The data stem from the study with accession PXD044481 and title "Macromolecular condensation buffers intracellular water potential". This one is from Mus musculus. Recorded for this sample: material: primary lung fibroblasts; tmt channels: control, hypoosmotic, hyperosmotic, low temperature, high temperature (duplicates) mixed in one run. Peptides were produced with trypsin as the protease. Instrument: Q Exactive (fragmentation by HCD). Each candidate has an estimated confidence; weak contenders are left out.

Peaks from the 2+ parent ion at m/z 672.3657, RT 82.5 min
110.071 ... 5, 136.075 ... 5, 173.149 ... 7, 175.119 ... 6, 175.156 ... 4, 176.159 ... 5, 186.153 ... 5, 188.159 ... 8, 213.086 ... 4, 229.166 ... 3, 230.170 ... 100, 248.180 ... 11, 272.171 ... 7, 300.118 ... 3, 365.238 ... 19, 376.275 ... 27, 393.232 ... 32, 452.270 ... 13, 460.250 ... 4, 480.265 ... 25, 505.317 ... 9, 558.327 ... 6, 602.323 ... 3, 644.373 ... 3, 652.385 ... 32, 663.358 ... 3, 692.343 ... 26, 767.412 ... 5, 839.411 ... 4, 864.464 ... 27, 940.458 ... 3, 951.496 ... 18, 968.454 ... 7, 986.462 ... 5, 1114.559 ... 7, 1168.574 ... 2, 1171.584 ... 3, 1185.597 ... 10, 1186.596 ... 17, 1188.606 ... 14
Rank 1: [TMT6plex]-YSPDFEK[TMT6plex]
Posterior probability: 0.99
PTMs: a TMT 6/10/11-plex tag on the N-terminus and a TMT 6/10/11-plex tag on K7; Calculated mass: 1342.7175 Da; Precursor mass error: -0.5 ppm; Share of listed intensity explained: 73%; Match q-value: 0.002; Measured neutral mass: 1342.717 Da; Order not fixed by the main ion series: none
Fragment assignments: cleaved tag at 230.17; y3 at 652.39; b1 at 393.23; y1 at 376.28; y5 at 864.46; b4 at 692.34; b2 at 480.27; a1 at 365.24; y6 at 951.50; a2 at 452.27; y2 at 505.32; b6 at 968.45; imm(Y) at 136.08; y4 at 767.41; int(PD) at 213.09; b5 at 839.41; int(SPD) at 300.12; a6 at 940.46; precursor-H2O²⁺ at 663.36